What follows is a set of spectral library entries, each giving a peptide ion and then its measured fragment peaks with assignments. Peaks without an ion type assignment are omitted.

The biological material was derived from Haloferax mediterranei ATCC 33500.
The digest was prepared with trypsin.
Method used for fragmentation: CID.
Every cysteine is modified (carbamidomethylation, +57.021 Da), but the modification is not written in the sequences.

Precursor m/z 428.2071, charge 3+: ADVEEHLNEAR
72.081 86 V immonium
159.075 47 a2
175.120 21 y1
187.071 71 b2
246.153 32 y2
370.196 23 y6^2
422.199 26 precursor-18^3
490.241 18 y8-18^2
499.241 56 y8^2
509.238 11 int EEHL
539.768 17 y9-18^2
548.775 100 y9^2
602.320 35 y5
606.283 39 y10^2
681.279 12 b6
Estimated probability: 99%

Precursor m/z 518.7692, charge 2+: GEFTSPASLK
70.065 41 P immonium
86.095 28 L/I immonium
120.079 76 F immonium
147.115 51 y1
159.074 40 a2
187.072 81 b2
334.143 25 b3
347.234 9 y3
416.730 16 y8-18^2
425.735 19 y8^2
435.191 14 b4
481.755 15 y9-17^2
504.201 26 b5-18
515.322 53 y5
602.345 83 y6
703.389 100 y7
850.458 42 y8
Estimated probability: 99%

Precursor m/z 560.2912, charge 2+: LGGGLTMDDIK
86.096 100 L/I immonium
143.118 18 a2
147.113 22 y1
171.113 31 b2
228.134 9 b3
242.184 5 y2-18
243.167 2 y2-17
257.160 11 a4
260.196 9 y2
285.156 24 b4
362.100 4 int MDD
375.221 5 y3
481.270 3 b6-18
490.245 6 y4
503.745 3 y10^2
551.287 6 precursor-18^2
612.323 4 b7-18
621.290 10 y5
722.340 24 y6
835.407 5 y7
860.375 4 b9
892.447 6 y8
949.456 24 y9
1006.487 40 y10
Estimated probability: 99%

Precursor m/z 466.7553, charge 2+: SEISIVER
60.043 16 a1
86.096 40 L/I immonium
175.116 2 y1
185.163 2 int IV-28
189.085 23 a2
201.121 2 int IS
213.160 4 int IV
217.082 100 b2
229.118 3 int VE
287.132 3 y2-17
304.161 9 y2
314.203 3 int ISI
330.162 22 b3
358.714 15 y6^2
399.181 18 b4-18
403.225 28 y3
417.200 12 b4
457.750 9 precursor-18^2
516.316 19 y4
603.343 77 y5
611.335 4 b6-18
698.408 4 y6-18
716.424 49 y6
Estimated probability: 99%

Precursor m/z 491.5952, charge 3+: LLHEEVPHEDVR
70.063 12 P immonium
86.094 16 L/I immonium
110.073 35 H immonium
158.091 17 y1-17
175.119 22 y1
274.186 43 y2
364.234 20 b3
416.200 100 y10^3
518.260 17 y4
600.277 14 b10^2
623.795 24 y10^2
721.383 12 b6
752.371 14 y6
Estimated probability: 90%